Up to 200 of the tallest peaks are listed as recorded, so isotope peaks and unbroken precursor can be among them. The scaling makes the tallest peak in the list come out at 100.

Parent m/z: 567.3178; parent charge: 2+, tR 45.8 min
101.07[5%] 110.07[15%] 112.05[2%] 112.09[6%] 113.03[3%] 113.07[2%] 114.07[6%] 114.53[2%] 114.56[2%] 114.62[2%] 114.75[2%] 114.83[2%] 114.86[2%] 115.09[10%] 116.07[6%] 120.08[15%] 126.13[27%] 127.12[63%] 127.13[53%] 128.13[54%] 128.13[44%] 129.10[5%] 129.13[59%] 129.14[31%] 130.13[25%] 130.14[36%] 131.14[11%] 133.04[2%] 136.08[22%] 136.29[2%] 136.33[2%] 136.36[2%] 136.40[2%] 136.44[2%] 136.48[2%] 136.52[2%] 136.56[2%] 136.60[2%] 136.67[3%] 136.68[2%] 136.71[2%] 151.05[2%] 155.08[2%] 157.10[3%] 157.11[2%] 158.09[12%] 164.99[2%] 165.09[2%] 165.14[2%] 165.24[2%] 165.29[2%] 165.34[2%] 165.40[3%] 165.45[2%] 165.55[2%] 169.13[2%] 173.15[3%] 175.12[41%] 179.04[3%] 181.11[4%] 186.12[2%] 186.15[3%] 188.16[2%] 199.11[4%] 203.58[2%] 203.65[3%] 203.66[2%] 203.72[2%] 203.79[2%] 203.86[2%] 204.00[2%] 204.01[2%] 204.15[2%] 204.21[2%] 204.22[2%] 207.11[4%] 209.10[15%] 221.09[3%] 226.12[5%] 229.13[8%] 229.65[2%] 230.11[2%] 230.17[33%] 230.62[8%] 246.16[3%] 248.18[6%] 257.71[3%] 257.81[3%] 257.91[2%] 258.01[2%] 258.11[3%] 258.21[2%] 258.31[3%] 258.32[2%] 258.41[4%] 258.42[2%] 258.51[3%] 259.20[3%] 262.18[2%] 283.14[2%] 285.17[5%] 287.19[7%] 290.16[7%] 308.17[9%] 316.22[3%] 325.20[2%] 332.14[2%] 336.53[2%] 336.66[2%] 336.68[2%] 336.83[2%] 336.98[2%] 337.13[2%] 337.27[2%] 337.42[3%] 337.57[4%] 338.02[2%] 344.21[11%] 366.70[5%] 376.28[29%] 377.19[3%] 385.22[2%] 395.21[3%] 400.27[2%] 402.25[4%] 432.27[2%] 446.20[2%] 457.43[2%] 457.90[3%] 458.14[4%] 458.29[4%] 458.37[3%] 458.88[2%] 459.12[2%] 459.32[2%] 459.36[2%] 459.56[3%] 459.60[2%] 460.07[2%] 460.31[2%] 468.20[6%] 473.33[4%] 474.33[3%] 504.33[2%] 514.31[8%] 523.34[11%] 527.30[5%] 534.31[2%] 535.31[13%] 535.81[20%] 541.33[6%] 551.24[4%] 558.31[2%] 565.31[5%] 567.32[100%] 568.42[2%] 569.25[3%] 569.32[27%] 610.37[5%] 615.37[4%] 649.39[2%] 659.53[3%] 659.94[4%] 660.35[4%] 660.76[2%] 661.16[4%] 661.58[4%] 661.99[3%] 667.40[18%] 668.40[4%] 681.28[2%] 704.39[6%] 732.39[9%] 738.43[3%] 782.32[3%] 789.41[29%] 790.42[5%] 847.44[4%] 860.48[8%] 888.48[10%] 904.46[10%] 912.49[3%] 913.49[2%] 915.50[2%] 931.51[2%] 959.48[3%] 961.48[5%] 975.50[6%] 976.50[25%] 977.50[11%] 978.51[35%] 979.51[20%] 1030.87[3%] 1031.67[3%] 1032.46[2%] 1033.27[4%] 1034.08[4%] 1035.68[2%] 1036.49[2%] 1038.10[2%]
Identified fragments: 567.32 -> precursor++ | 127.12 -> reporter ion | 129.13 -> reporter ion | 128.13 -> reporter ion | 127.13 -> reporter ion | 128.13 -> reporter ion | 175.12 -> y1 | 130.14 -> reporter ion | 230.17 -> cleaved tag | 129.14 -> reporter ion | 789.41 -> b6 | 569.32 -> b4 | 126.13 -> reporter ion | 130.13 -> reporter ion | 136.08 -> Y immonium | 158.09 -> y1-NH3 | 131.14 -> reporter ion | 344.21 -> b2 | 888.48 -> b7 | 732.39 -> b5 | 229.13 -> y2-NH3 | 860.48 -> a7 | 287.19 -> b1 | 112.09 -> R-NH3 immonium | 541.33 -> a4 | 704.39 -> a5 | 101.07 -> Q immonium | 790.42 -> y7 | 565.31 -> y5 | 402.25 -> y4 | 847.44 -> y8 | 259.20 -> a1 | 246.16 -> y2 | 316.22 -> a2 | 558.31 -> precursor-H2O++ | 157.11 -> y1-H2O | 446.20 -> int(GPQY) | 385.22 -> y4-NH3 | 283.14 -> int(GPQ)
Candidates, best first:
  (+229.16)-GGPQYGVAR [high]
Mods: a TMT 6/10/11-plex tag on the N-terminus | Calculated mass: 1132.6192 Da | Precursor mass error: +1.6 ppm | Matched intensity: 54% | Backbone bonds with an ion: 7 of 8 | Taxon: Mus musculus | Observed mass: 1132.621 Da | Cleavage: one end was not made by the enzyme | Order not shown by the fragments: P3-Q4

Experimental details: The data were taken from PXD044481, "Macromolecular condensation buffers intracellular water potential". The origin of the sample is Mus musculus. Lysis in urea, Lys-C/trypsin digestion, TMT10plex labelling, pooled, basic pH reverse-phase fractionation into 18 fractions, nanoLC-MS/MS on Q Exactive Plus, data-dependent acquisition. Sample details: material: primary lung fibroblasts; tmt channels: control, hypoosmotic, hyperosmotic, low temperature, high temperature (duplicates) mixed in one run. Digestion was done with trypsin. Fragmentation method: HCD.